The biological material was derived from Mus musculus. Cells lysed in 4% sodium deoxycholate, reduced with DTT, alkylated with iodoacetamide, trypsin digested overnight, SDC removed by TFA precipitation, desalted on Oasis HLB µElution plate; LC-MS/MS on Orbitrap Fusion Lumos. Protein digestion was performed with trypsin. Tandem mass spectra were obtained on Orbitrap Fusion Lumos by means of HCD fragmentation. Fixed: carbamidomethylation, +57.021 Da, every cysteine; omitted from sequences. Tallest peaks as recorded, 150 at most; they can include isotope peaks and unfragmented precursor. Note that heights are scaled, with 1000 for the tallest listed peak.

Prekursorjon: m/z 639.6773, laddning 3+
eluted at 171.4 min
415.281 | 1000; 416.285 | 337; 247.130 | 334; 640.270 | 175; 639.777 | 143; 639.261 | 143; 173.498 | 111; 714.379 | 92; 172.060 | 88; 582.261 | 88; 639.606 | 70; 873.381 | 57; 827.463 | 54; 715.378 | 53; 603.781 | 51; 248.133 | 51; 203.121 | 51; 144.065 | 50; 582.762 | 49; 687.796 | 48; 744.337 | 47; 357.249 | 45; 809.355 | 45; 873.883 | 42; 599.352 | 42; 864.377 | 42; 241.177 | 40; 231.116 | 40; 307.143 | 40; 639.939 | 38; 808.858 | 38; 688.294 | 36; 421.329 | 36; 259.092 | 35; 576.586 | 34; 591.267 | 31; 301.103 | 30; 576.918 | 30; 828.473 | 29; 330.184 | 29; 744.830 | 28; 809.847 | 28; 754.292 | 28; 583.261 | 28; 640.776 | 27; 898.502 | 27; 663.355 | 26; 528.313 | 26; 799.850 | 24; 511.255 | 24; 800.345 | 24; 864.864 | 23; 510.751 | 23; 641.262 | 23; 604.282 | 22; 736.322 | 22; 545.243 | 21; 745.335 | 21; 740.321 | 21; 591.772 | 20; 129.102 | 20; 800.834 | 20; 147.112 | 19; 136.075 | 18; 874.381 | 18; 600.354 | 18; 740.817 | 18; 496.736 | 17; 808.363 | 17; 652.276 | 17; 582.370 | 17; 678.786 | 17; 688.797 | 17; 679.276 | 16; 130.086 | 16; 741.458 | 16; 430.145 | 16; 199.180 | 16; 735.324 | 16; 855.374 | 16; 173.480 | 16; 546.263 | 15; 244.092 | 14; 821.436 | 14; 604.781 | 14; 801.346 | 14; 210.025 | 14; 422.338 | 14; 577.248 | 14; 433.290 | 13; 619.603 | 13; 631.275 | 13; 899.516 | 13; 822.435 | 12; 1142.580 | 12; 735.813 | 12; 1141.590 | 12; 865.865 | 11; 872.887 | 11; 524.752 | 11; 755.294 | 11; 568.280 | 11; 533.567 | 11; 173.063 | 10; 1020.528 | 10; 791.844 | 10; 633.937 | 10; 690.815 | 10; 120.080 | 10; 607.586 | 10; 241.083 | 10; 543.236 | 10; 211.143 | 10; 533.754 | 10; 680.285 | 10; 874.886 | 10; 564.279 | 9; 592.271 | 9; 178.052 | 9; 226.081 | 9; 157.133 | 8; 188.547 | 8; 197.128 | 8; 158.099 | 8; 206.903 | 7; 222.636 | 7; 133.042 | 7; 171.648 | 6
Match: MVVLGYINEAIDAGNPLK (probable, 90%)
Precursor mass error: +1.2 ppm
Explained intensity: 12%
Organism: Mus musculus
Fragment annotation: 714.379: y(7), 827.463: y(8), 715.378: y(7) iso1, 203.121: a(2), 357.249: y(3), 599.352: y(6), 231.116: b(2), 828.473: y(8) iso1, 330.184: b(3), 898.502: y(9), 663.355: b(6), 528.313: y(5), 129.102: y(1)-18, 147.112: y(1), 136.075: Imm-Y, 600.354: y(6) iso1, 130.086: y(1)-17, 1141.590: y(11)